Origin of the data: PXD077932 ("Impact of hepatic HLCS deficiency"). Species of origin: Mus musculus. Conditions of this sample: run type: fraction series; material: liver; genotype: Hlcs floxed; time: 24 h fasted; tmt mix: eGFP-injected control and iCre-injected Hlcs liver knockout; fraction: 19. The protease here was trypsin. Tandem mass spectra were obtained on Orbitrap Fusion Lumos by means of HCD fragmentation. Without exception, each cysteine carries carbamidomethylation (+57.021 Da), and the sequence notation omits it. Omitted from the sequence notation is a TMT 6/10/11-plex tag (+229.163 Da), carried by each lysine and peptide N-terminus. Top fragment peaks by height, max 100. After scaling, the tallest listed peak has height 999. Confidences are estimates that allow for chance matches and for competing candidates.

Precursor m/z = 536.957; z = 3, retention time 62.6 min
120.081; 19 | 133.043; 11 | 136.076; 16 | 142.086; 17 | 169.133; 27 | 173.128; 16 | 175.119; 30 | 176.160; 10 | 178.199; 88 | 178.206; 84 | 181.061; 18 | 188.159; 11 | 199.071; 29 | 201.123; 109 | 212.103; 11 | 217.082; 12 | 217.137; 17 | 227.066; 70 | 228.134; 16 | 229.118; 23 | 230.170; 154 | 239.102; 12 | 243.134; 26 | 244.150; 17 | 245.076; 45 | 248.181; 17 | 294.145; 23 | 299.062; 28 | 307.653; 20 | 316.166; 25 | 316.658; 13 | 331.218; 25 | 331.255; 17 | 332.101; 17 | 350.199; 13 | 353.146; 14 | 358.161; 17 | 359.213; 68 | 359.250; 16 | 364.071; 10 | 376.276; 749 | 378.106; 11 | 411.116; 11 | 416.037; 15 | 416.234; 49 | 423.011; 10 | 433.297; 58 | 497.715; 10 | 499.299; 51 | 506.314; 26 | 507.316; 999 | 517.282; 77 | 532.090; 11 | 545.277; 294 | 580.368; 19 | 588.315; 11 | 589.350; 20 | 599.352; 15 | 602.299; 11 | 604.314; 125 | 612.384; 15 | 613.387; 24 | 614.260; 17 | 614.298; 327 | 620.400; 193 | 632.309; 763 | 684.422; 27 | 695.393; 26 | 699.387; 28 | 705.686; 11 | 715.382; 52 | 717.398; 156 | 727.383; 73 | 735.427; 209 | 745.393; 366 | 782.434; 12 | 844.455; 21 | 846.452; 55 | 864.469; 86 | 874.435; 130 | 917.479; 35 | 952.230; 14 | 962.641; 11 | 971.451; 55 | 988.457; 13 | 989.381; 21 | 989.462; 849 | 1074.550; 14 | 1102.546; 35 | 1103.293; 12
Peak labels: 376.276 is y1, 507.316 is y2, 620.400 is y3, 735.427 is y4, 864.469 is y5, 359.213 is b1, 416.234 is b2, 545.277 is b3, 632.309 is b4, 745.393 is b5, 874.435 is b6, 989.462 is b7, 1102.546 is b8, 359.250 is y1-NH3, 846.452 is y5-H2O, 588.315 is y8-H2O(2+), 614.298 is b4-H2O, 727.383 is b5-H2O, 971.451 is b7-H2O, 331.218 is a1, 517.282 is a3, 604.314 is a4, 717.398 is a5, 1074.550 is a8, 173.128 is int. SL-CO, 199.071 is int. ES-H2O, 201.123 is int. SL, 217.082 is int. ES, 227.066 is int. ED-H2O, 229.118 is int. DL, 243.134 is int. LE, 245.076 is int. ED, 358.161 is int. LED, 230.170 is cleaved tag
Plausible peptides:
* EGESLEDLMK [almost certain, 99%]
PTMs: only the fixed ones
Formula: C63[13C]8H119N13[15N]2O24S
Matched intensity: 84%
Bond coverage: 9 of 9
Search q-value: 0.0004